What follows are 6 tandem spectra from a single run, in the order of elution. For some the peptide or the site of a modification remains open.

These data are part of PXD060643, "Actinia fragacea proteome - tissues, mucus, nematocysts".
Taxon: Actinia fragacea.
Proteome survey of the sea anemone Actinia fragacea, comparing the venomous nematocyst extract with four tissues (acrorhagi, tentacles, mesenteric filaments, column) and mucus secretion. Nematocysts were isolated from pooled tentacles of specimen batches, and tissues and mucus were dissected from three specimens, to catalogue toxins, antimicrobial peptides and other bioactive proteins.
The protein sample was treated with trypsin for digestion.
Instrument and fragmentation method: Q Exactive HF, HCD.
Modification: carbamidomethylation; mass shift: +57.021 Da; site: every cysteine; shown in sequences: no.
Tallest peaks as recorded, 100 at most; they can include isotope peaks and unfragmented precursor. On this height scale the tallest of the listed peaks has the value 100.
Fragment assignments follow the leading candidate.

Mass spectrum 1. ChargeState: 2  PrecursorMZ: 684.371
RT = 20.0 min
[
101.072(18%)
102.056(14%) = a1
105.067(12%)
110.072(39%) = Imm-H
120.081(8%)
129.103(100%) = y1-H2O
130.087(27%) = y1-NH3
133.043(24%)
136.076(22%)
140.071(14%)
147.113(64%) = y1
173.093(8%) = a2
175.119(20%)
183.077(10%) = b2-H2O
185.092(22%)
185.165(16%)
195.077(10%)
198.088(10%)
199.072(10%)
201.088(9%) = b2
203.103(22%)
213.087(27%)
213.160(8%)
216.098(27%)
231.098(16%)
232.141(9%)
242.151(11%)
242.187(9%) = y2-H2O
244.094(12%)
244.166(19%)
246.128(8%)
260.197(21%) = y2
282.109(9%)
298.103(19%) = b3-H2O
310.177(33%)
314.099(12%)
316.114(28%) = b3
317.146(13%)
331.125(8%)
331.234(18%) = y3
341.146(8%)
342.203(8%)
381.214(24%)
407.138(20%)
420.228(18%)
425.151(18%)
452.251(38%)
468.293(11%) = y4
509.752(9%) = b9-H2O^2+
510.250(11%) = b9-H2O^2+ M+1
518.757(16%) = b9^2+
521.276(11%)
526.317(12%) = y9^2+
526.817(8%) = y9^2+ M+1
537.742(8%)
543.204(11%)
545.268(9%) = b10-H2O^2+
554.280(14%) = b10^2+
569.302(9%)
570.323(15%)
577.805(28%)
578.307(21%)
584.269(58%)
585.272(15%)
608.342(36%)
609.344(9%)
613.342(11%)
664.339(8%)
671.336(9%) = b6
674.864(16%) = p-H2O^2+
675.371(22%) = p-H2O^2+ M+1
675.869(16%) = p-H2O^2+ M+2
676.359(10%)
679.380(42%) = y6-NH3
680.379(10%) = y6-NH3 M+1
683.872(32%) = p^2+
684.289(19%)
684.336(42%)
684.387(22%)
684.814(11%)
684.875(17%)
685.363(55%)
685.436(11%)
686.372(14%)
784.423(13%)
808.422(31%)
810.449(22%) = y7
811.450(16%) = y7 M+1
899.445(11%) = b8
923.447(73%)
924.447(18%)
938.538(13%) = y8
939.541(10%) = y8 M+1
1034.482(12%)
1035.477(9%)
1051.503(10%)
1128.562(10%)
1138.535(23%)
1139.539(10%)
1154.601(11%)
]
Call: EADLKNEVHALK with an M+1 precursor
How sure: secure

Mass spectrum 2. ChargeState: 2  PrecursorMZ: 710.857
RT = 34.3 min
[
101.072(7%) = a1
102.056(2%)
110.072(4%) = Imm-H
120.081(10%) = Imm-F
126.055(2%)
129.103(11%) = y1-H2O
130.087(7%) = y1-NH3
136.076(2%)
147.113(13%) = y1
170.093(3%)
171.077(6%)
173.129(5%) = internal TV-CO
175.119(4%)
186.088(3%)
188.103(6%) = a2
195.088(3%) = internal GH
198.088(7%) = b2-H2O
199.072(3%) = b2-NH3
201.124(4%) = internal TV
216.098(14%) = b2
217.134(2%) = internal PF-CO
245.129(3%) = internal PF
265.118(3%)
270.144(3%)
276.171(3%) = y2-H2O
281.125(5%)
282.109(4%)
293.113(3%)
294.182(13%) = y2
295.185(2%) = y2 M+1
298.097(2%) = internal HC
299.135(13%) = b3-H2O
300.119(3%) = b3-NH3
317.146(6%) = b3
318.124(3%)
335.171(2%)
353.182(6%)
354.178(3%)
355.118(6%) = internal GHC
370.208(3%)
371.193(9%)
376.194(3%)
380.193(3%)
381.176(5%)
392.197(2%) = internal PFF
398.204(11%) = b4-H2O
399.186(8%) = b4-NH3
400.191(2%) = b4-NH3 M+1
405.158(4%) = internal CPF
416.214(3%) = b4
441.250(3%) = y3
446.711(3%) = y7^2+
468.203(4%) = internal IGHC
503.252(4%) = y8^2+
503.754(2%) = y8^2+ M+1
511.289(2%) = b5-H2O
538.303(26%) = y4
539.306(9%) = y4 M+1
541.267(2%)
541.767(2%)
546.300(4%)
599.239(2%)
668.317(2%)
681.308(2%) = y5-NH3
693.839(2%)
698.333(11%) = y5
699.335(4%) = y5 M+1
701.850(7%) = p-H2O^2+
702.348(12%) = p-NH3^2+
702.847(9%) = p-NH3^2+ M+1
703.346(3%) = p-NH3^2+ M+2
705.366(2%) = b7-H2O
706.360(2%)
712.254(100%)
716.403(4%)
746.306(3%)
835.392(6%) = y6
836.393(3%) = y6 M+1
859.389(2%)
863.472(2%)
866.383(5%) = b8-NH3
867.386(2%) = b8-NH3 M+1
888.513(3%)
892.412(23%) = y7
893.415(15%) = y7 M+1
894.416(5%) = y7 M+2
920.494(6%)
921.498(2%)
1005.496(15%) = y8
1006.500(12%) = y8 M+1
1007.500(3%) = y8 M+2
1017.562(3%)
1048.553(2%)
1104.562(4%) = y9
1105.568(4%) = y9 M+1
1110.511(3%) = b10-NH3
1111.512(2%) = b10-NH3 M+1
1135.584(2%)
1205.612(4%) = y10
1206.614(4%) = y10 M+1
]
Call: QSTVIGHCPFFK
How sure: favoured

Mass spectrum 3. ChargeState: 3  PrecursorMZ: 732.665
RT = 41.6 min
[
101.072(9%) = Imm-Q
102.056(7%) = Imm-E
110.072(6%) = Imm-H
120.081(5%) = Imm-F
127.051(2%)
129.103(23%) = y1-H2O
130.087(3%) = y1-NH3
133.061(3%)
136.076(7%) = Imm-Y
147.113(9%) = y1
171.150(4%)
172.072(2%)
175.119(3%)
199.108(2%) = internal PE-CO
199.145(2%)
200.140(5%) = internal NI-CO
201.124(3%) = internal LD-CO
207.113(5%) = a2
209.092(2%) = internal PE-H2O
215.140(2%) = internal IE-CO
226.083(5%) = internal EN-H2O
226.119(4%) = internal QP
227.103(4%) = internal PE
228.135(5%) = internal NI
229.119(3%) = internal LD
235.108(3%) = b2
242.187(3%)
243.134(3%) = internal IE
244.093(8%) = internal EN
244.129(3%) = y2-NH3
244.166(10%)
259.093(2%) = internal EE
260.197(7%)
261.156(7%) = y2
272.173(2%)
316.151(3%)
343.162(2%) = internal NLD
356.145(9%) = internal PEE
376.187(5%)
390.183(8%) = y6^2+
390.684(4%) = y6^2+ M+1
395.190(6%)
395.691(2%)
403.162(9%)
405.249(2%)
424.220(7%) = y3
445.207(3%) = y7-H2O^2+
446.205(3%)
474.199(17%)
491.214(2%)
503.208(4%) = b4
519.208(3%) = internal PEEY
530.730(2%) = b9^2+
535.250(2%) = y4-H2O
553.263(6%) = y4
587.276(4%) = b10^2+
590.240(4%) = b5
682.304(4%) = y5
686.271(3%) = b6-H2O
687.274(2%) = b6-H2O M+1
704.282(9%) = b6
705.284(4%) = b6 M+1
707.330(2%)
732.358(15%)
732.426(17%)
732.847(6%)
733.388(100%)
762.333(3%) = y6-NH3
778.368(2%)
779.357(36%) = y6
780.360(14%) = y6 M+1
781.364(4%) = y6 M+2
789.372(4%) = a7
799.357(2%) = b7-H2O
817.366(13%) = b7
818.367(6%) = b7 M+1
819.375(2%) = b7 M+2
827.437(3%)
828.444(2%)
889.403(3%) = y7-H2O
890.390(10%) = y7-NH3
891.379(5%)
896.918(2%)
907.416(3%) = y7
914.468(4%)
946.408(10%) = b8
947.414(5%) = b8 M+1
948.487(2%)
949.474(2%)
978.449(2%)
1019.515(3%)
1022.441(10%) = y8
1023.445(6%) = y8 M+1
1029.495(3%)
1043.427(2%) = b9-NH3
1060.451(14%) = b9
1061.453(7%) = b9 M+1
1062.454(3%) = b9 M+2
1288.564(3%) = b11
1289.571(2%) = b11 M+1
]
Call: SFMHSNIENLDQPEEYNK with an M+1 precursor
How sure: secure

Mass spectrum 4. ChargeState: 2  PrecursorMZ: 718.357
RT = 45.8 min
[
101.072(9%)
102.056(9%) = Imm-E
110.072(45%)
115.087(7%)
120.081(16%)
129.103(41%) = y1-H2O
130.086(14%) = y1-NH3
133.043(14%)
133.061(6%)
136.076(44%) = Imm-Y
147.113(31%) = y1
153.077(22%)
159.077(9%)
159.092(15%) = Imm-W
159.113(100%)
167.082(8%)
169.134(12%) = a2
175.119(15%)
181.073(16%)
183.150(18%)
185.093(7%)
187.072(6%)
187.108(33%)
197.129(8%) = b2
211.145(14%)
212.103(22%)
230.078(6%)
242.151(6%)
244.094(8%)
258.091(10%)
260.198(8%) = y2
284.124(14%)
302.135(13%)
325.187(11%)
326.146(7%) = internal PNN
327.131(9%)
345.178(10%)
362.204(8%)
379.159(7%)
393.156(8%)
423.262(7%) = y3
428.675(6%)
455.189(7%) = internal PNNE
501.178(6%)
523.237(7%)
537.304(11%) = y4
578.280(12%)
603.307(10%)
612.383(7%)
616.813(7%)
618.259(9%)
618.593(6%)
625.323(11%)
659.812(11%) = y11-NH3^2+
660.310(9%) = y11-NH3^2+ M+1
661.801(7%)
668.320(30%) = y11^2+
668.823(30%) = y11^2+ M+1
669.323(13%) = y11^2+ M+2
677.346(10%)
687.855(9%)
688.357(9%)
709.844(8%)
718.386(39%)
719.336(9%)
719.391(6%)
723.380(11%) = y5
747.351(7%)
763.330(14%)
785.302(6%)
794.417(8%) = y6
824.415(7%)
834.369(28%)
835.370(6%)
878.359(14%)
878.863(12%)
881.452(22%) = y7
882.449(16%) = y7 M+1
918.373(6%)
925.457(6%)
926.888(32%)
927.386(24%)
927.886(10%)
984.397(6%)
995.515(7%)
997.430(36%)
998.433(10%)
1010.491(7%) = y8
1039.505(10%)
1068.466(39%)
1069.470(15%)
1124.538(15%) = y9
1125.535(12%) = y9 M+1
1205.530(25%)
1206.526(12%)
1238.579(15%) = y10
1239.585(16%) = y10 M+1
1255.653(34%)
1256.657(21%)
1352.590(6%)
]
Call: VPNNESAWNYLK with an M+1 precursor
How sure: secure

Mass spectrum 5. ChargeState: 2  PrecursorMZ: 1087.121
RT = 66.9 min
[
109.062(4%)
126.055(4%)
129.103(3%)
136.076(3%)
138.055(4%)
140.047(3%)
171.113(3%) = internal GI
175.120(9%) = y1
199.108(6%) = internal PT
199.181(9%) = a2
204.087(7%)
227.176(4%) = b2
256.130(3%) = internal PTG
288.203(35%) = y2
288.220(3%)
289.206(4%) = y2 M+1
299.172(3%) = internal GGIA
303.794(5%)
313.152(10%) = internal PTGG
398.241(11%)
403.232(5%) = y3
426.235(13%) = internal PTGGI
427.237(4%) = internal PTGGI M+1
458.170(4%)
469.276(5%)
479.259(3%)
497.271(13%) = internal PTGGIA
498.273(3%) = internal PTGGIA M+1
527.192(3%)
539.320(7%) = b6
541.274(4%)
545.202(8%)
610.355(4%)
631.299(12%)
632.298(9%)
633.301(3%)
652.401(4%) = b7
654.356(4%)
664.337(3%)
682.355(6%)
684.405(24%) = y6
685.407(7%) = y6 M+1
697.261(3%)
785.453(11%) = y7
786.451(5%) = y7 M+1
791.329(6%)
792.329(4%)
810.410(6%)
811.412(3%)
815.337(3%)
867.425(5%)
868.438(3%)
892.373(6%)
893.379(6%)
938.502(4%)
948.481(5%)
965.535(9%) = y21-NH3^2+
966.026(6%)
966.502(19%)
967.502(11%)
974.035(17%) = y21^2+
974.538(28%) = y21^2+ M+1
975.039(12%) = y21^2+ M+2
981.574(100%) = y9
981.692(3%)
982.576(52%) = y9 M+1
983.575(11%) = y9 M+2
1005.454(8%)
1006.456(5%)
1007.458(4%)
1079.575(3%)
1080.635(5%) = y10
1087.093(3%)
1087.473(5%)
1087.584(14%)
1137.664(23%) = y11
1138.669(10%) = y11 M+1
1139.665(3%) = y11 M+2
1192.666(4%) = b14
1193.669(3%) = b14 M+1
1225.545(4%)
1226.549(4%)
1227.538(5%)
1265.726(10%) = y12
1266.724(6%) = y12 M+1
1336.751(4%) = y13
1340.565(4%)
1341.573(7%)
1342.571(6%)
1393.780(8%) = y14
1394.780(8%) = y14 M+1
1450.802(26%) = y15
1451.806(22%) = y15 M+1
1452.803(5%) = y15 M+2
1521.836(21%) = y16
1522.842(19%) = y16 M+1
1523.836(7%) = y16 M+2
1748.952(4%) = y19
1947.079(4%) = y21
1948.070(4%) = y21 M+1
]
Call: LIPTGGIAGGAQGVPVTPIADIR
How sure: secure

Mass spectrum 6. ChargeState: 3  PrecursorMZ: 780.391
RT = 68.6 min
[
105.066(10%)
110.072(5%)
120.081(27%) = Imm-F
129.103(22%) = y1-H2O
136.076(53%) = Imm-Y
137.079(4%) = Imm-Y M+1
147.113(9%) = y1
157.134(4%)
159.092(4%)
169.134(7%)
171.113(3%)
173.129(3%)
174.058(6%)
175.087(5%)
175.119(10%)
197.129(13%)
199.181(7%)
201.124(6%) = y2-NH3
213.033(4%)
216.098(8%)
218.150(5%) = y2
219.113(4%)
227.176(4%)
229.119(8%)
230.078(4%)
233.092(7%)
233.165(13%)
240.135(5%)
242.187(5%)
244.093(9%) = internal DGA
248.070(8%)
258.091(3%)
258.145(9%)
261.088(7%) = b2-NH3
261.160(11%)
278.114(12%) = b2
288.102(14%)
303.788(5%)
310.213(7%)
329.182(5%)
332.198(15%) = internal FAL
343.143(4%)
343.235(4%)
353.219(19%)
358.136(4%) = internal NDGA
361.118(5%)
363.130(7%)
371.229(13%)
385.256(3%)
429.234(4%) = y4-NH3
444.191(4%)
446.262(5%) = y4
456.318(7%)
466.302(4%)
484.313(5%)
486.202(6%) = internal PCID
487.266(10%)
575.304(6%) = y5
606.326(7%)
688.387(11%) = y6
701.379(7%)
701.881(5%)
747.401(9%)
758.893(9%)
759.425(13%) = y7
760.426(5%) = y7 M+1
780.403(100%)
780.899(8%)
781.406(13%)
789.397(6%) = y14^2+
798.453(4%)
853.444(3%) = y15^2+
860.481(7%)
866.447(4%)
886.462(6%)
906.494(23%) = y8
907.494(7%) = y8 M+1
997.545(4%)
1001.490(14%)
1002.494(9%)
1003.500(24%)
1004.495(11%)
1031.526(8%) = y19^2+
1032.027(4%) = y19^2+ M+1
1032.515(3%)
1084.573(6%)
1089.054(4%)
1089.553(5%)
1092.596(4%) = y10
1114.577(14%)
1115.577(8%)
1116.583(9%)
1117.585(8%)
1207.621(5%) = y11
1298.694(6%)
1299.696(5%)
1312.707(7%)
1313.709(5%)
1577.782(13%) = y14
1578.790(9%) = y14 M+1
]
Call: YNDGALKPCIDSVFALEEVAK
How sure: secure